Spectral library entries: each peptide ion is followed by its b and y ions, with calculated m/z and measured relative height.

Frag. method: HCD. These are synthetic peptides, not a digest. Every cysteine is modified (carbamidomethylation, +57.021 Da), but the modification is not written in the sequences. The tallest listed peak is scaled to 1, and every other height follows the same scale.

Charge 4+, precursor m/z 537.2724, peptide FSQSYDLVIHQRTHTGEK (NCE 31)
> 147.113;0.271 <y1+>
> 235.108;0.493 <b2+>
> 333.177;0.082 <y3+>
> 365.188;0.069 <y9+++>
> 402.883;0.164 <y10+++>
> 434.225;0.177 <y4+>
> 435.906;0.084 <y11+++>
> 473.600;0.189 <y12+++>
> 478.749;0.218 <y8++>
> 511.943;0.130 <y13+++>
> 547.279;0.745 <y9++>
> 566.297;0.325 <y14+++>
> 595.308;0.622 <y15+++>
> 603.821;0.925 <y10++>
> 605.304;0.163 <b15+++>
> 637.994;0.098 <y16+++>
> 653.355;0.877 <y11++>
> 667.005;0.207 <y17+++>
> 667.326;0.234 <b17+++>
> 709.897;0.559 <y12++>
> 767.410;1.000 <y13++>
> 828.432;0.106 <y7+>
> 848.942;0.471 <y14++>
> 892.458;0.973 <y15++>

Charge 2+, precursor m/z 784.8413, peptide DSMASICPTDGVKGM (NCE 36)
> 150.058;0.060 <y1+>
> 203.066;0.287 <b2+>
> 207.080;0.046 <y2+>
> 334.107;0.426 <b3+>
> 335.175;1.000 <y3+>
> 405.144;0.313 <b4+>
> 434.243;0.030 <y4+>
> 482.715;0.075 <y9++>
> 491.265;0.362 <y5+>
> 492.176;0.165 <b5+>
> 606.292;0.174 <y6+>
> 707.339;0.073 <y7+>
> 804.392;0.975 <y8+>
> 964.423;0.690 <y9+>
> 1077.507;0.180 <y10+>
> 1164.539;0.326 <y11+>
> 1235.576;0.142 <y12+>

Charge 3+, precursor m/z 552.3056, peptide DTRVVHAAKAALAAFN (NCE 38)
> 133.061;1.000 <y1+>
> 217.082;0.006 <b2+>
> 280.129;0.266 <y2+>
> 351.166;0.010 <y3+>
> 354.693;0.198 <b6++>
> 373.183;0.056 <b3+>
> 390.212;0.139 <b7++>
> 403.232;0.007 <y8++>
> 425.730;0.105 <b8++>
> 472.251;0.057 <b4+>
> 489.778;0.083 <b9++>
> 525.296;0.259 <b10++>
> 542.799;0.006 <y11++>
> 560.815;0.355 <b11++>
> 571.320;0.203 <b5+>
> 617.357;0.110 <b12++>
> 652.875;0.180 <b13++>
> 688.394;0.094 <b14++>
> 708.379;0.165 <b6+>
> 779.416;0.128 <b7+>
> 805.457;0.014 <y8+>
> 850.453;0.202 <b8+>
> 978.548;0.042 <b9+>
> 1049.585;0.041 <b10+>
> 1120.622;0.025 <b11+>

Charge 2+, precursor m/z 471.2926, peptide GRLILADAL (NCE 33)
> 132.102;0.280 <y1+>
> 203.139;0.104 <y2+>
> 214.130;0.023 <b2+>
> 277.195;0.007 <b5++>
> 312.713;0.016 <b6++>
> 318.166;0.007 <y3+>
> 327.214;0.019 <b3+>
> 440.298;0.110 <b4+>
> 553.382;0.166 <b5+>
> 624.419;0.113 <b6+>
> 739.446;1.000 <b7+>
> 810.483;0.211 <b8+>

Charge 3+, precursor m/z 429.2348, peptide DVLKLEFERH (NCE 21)
> 156.077;0.086 <y1+>
> 156.593;0.010 <y2++>
> 215.103;0.140 <b2+>
> 294.648;0.049 <y4++>
> 312.178;0.010 <y2+>
> 328.187;0.013 <b3+>
> 415.711;0.030 <y6++>
> 441.220;0.035 <y3+>
> 479.759;0.115 <y7++>
> 536.301;1.000 <y8++>
> 565.814;0.043 <b9++>
> 585.835;0.028 <y9++>
> 588.289;0.045 <y4+>
> 698.408;0.031 <b6+>
> 717.331;0.019 <y5+>
> 830.416;0.049 <y6+>

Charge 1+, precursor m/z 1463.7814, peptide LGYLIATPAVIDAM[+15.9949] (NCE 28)
> 166.053;0.018 <y1+>
> 171.113;0.003 <b2+>
> 237.090;0.032 <y2+>
> 334.176;0.127 <b3+>
> 352.117;0.043 <y3+>
> 447.260;0.191 <b4+>
> 465.201;0.161 <y4+>
> 560.344;0.107 <b5+>
> 564.270;0.058 <y5+>
> 631.381;0.107 <b6+>
> 635.307;0.007 <y6+>
> 732.360;1.000 <y7+>
> 829.482;0.021 <b8+>
> 833.407;0.220 <y8+>
> 900.519;0.067 <b9+>
> 904.444;0.059 <y9+>
> 999.587;0.117 <b10+>
> 1017.529;0.020 <y10+>
> 1112.671;0.050 <b11+>
> 1130.613;0.007 <y11+>
> 1227.698;0.017 <b12+>
> 1298.735;0.018 <b13+>

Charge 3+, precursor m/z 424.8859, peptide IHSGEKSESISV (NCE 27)
> 118.086;0.920 <y1+>
> 205.118;1.000 <y2+>
> 251.150;0.808 <b2+>
> 338.182;0.105 <b3+>
> 370.190;0.022 <b7++>
> 434.712;0.104 <b8++>
> 478.228;0.407 <b9++>
> 524.246;0.165 <b5+>
> 534.770;0.124 <b10++>
> 578.286;0.106 <b11++>
> 652.341;0.081 <b6+>
> 739.373;0.101 <b7+>
> 868.416;0.073 <b8+>
> 955.448;0.167 <b9+>

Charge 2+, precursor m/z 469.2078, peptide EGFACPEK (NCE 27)
> 147.113;0.145 <y1+>
> 187.071;0.063 <b2+>
> 267.123;0.016 <y4++>
> 276.155;0.051 <y2+>
> 302.642;0.046 <y5++>
> 334.140;0.026 <b3+>
> 373.208;1.000 <y3+>
> 376.176;0.177 <y6++>
> 404.687;0.010 <y7++>
> 533.239;0.623 <y4+>
> 565.208;0.005 <b5+>
> 604.276;0.576 <y5+>
> 662.260;0.003 <b6+>
> 751.344;0.162 <y6+>
> 808.366;0.084 <y7+>

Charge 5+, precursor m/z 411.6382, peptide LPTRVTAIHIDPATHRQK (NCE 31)
> 147.113;0.338 <y1+>
> 211.144;0.039 <b2+>
> 275.171;0.029 <y2+>
> 284.669;0.097 <y4++>
> 335.193;0.103 <y5++>
> 370.712;0.045 <y6++>
> 401.551;0.255 <y10+++>
> 406.572;0.031 <b11+++>
> 419.238;1.000 <y7++>
> 431.272;0.181 <y3+>
> 476.752;0.120 <y8++>
> 495.298;0.099 <b9++>
> 533.294;0.186 <y9++>
> 568.331;0.240 <y4+>
> 601.823;0.174 <y10++>
> 615.346;0.082 <y16+++>
> 669.379;0.208 <y5+>
> 739.446;0.511 <b7+>
> 837.469;0.167 <y7+>
> 952.496;0.049 <y8+>

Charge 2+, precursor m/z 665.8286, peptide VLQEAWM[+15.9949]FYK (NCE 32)
> 147.113;0.562 <y1+>
> 213.160;0.745 <b2+>
> 310.176;0.466 <y2+>
> 341.218;0.292 <b3+>
> 395.683;0.072 <y5++>
> 431.202;0.122 <y6++>
> 457.245;0.597 <y3+>
> 541.298;0.104 <b5+>
> 559.752;0.103 <y8++>
> 604.280;0.704 <y4+>
> 616.294;0.103 <y9++>
> 727.377;0.159 <b6+>
> 790.359;0.619 <y5+>
> 861.396;0.750 <y6+>
> 990.439;1.000 <y7+>
> 1118.498;0.599 <y8+>
> 1231.582;0.132 <y9+>

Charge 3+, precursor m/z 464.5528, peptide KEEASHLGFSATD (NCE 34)
> 134.045;1.000 <y1+>
> 235.092;0.370 <y2+>
> 258.145;0.038 <b2+>
> 341.661;0.220 <b6++>
> 398.203;0.109 <b7++>
> 426.714;0.333 <b8++>
> 458.225;0.039 <b4+>
> 500.248;0.184 <b9++>
> 543.764;0.255 <b10++>
> 545.257;0.040 <b5+>
> 579.283;0.070 <b11++>
> 629.807;0.013 <b12++>
> 682.315;0.176 <b6+>
> 795.400;0.056 <b7+>
> 852.421;0.029 <b8+>
> 999.489;0.016 <b9+>
> 1086.521;0.015 <b10+>
> 1157.559;0.010 <b11+>

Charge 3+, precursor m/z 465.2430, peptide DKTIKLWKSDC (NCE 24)
> 179.048;0.410 <y1+>
> 244.129;0.166 <b2+>
> 293.682;0.028 <b5++>
> 294.075;0.030 <y2+>
> 345.177;0.077 <b3+>
> 348.145;0.023 <y5++>
> 350.224;0.167 <b6++>
> 381.107;0.027 <y3+>
> 404.687;0.221 <y6++>
> 443.263;0.035 <b7++>
> 458.261;0.127 <b4+>
> 468.734;0.253 <y7++>
> 507.311;0.033 <b8++>
> 509.202;0.165 <y4+>
> 525.276;0.138 <y8++>
> 550.827;0.049 <b9++>
> 575.800;1.000 <y9++>
> 586.356;0.101 <b5+>
> 608.340;0.289 <b10++>
> 639.847;0.025 <y10++>
> 695.282;0.295 <y5+>
> 699.440;0.013 <b6+>
> 808.366;0.127 <y6+>
> 885.519;0.006 <b7+>
> 936.461;0.046 <y7+>

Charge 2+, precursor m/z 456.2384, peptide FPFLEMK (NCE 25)
> 147.113;0.108 <y1+>
> 245.128;0.132 <b2+>
> 278.153;0.123 <y2+>
> 334.178;0.020 <y5++>
> 382.704;1.000 <y6++>
> 520.280;0.096 <y4+>
> 634.324;0.048 <b5+>
> 667.348;0.337 <y5+>
> 764.401;0.285 <y6+>